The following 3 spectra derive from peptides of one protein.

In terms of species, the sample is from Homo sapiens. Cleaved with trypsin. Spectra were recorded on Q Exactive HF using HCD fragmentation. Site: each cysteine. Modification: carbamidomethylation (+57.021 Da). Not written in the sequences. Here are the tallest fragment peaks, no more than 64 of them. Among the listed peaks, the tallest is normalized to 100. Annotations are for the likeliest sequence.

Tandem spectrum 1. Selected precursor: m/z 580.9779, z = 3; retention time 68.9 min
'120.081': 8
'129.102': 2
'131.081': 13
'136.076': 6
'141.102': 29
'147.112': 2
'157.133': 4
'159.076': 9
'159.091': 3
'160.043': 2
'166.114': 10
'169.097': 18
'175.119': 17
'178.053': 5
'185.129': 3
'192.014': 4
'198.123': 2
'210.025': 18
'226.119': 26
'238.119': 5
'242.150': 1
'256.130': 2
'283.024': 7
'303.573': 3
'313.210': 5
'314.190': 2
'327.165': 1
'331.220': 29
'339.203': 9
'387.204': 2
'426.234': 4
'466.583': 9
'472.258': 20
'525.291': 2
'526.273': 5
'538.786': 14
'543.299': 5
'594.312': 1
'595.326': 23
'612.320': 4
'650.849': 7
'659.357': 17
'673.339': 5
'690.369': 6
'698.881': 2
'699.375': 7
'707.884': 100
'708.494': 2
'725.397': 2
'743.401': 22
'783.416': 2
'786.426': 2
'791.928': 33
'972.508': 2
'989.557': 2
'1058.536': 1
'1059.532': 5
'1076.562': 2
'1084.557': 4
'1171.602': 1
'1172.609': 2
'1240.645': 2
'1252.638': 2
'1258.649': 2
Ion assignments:
ion	m/z
y1 +R	175.119
y2 +R	331.220
y2^2	166.114
y4 +PD	543.299
y5 +F	690.369
y8 +SWI	1076.562
y8^2	538.786
y9^2 +I	595.326
y10^2 +Q	659.357
y11^2 +P	707.884
y12^2 +A	743.401
y13^2 +P	791.928
b2 +GT	159.076
b3 +P	256.130
b4 +A	327.165
y2-H2O	313.210
y2-NH3	314.190
y4-H2O	525.291
y4-NH3	526.273
y5-NH3	673.339
y6-NH3	786.426
y7-NH3	972.508
y8-NH3	1059.532
y10-NH3^2	650.849
y11-H2O^2	698.881
y11-NH3^2	699.375
y13-NH3^2	783.416
b3-H2O	238.119
a2	131.081
int. PA-CO	141.102
int. PA	169.097
int. PQ-CO	198.123
int. PQ	226.119
int. QI	242.150
int. PQI	339.203
int. ISW	387.204
int. PQIS	426.234
int. PQISWI	725.397
imm. F	120.081
imm. W	159.091
Candidate peptides:
  GTPAPQISWIFPDRR (confident, 99%)

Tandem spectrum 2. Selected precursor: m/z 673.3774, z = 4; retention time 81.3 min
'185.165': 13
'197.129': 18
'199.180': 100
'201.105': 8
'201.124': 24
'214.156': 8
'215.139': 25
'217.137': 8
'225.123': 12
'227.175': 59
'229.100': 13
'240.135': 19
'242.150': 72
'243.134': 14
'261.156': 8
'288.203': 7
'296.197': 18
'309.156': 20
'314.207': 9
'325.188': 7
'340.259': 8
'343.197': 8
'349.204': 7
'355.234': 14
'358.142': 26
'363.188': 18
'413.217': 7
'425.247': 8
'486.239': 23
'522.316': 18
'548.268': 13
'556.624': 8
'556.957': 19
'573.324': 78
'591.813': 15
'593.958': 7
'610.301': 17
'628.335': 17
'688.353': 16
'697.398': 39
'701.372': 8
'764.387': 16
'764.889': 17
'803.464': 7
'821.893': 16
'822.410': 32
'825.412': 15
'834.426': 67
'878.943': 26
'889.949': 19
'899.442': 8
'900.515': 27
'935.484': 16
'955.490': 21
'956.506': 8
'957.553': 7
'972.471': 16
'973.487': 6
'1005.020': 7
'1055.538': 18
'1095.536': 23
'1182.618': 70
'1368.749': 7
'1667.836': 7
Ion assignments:
ion	m/z
y3 +SEK	363.188
y5 +PI	573.324
y6 +D	688.353
y7 +H	825.412
y8 +F	972.471
y10 +PI	1182.618
y10^2	591.813
y14	1667.836
y14^2	834.426
y14^3	556.624
y16^2 +LE	955.490
y17^2 +V	1005.020
y18^2 +T	1055.538
b2 +LI	227.175
b3 +L	340.259
b14^2	803.464
y15-H2O^2	889.949
a2	199.180
int. LT-H2O	197.129
int. PM-CO	201.105
int. TV	201.124
int. LQ-CO	214.156
int. LT	215.139
int. LE-H2O	225.123
int. PM	229.100
int. LQ	242.150
int. LE	243.134
int. LTV-H2O	296.197
int. LTV	314.207
int. QLT-H2O	325.188
int. QLT	343.197
int. ILQ	355.234
int. EPM	358.142
int. PMEK	486.239
int. PIFHD	610.301
Candidate peptides:
  LILQLTVLEPMEKPIFHDPISEK (confident, 99%)

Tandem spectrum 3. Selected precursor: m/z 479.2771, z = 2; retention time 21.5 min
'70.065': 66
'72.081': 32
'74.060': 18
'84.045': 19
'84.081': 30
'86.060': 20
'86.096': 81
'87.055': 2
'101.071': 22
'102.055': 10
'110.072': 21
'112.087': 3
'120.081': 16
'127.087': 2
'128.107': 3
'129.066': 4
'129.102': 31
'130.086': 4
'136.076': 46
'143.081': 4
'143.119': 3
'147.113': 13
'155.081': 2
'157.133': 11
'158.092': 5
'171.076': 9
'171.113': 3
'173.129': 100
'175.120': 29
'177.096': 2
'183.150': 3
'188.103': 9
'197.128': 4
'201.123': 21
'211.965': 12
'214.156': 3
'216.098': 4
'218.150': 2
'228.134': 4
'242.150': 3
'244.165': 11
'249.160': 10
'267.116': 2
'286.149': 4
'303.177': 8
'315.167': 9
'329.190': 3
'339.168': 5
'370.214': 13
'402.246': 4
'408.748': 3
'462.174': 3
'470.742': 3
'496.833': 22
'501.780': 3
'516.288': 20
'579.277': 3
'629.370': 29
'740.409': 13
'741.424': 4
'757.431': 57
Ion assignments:
ion	m/z
y1 +R	175.120
y2 +Q	303.177
y3 +V	402.246
y4 +N	516.288
y5 +L	629.370
y6 +Q	757.431
b2 +TV	201.123
y1-NH3	158.092
y2-NH3	286.149
y6-NH3	740.409
a1	74.060
a2	173.129
int. QL-CO	214.156
int. VQ	228.134
int. QL	242.150
imm. V	72.081
imm. Q-NH3	84.045
imm. L/I	86.096
imm. N	87.055
imm. Q	101.071
imm. R-NH3	112.087
Candidate peptides:
  TVQLNVQR (confident, 99%)

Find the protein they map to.
Matrix-remodeling-associated protein 5 (MXRA5, Q9NR99).